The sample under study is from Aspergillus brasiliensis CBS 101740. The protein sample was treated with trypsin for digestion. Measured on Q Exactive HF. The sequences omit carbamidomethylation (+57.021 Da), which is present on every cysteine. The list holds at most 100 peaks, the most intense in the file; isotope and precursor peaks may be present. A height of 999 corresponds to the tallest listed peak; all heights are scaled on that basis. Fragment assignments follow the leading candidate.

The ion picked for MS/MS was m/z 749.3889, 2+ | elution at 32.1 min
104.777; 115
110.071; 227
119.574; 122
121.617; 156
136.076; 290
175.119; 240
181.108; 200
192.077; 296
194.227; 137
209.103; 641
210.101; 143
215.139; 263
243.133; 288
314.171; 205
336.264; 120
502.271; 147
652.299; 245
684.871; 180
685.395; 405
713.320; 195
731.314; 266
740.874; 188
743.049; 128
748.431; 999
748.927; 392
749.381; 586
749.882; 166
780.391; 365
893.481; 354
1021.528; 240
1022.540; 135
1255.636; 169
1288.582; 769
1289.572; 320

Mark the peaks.
175.119: y1
652.299: y5
780.391: y6
893.481: y7
1021.528: y8
1255.636: y10
684.871: y11++
243.133: b2
314.171: b3
502.271: y8-H2O++
215.139: a2
740.874: precursor-NH3++
749.381: precursor++
136.076: Y immonium
749.882: precursor++ iso1
1022.540: y8 iso1

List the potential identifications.
ELAYQIKNEYAR, secure, 99%